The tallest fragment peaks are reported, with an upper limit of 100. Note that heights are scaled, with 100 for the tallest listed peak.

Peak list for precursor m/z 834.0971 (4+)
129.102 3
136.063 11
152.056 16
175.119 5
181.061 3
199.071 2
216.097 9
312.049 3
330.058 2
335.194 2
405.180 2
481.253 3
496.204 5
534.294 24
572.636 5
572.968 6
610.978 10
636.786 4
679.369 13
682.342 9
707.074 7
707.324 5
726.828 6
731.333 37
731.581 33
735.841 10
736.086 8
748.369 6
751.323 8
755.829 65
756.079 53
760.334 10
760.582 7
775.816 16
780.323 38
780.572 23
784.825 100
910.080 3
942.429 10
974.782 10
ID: no reliable match
Neutral mass: 3332.359 Da

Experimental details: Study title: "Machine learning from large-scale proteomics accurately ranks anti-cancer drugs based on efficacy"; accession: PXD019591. The sample derives from Homo sapiens. Experimental condition: material: cancer cell line. Proteins were digested with trypsin. Instrument of acquisition: Q Exactive Plus.